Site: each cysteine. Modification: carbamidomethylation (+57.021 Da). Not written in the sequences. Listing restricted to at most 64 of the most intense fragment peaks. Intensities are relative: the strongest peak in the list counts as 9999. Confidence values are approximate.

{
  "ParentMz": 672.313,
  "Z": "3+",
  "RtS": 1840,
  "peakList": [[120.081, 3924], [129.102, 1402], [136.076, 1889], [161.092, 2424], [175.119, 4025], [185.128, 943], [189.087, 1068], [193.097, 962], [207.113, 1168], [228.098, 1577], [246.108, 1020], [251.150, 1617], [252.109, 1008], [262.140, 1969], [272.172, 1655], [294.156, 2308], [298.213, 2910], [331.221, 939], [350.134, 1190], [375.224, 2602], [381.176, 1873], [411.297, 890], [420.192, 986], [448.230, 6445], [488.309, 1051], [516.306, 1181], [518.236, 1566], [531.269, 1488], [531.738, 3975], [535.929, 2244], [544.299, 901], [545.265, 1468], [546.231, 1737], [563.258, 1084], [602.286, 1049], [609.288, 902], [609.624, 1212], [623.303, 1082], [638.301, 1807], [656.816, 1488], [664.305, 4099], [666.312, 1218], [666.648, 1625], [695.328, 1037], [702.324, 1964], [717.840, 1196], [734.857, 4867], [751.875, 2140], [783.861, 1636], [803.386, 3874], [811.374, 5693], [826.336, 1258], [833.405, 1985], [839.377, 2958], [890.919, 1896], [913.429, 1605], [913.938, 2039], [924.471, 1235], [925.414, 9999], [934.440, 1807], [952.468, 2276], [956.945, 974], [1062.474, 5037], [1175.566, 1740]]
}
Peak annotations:
- y1 +R, 175.119
- y3 +SW, 448.230
- y4 +D, 563.258
- y5 +T, 664.305
- y6 +F, 811.374
- y7 +N, 925.414
- y8 +H, 1062.474
- y8²⁺, 531.738
- y9 +I, 1175.566
- y10²⁺ +H, 656.816
- y12²⁺ +GV, 734.857
- y13²⁺ +H, 803.386
- y15²⁺ +GY, 913.429
- y15³⁺, 609.288
- y16²⁺ +S, 956.945
- y16³⁺, 638.301
- b2 +TS, 189.087
- b3 +G, 246.108
- b5 +YH, 546.231
- b7 +GV, 702.324
- b8 +H, 839.377
- b8²⁺, 420.192
- b9 +I, 952.468
- b10²⁺ +H, 545.265
- b11²⁺ +N, 602.286
- b14²⁺ +FTD, 783.861
- b3-H2O, 228.098
- a2, 161.092
- a5, 518.236
- a9, 924.471
- precursor-NH3³⁺, 666.312
- internal-HI, 251.150
- internal-HN, 252.109
- internal-HGV, 294.156
- Imm-F, 120.081
- Imm-Y, 136.076
- y15³⁺ 13C, 609.624
- precursor-NH3³⁺ 13C, 666.648
- y15²⁺ 13C, 913.938
Interpretation: TSGYHGVHIHNFTDSWR picked at isotope +1 (strong)
Modifications: none | Formula: C90H124N28O26 | Calculated monoisotopic mass: 2012.9242 Da | Cleavages seen: 14 of 16 | Order taken from the database: G6-V7, S15-W16

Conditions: Peptides were produced with trypsin as the protease. Recorded on Orbitrap Fusion.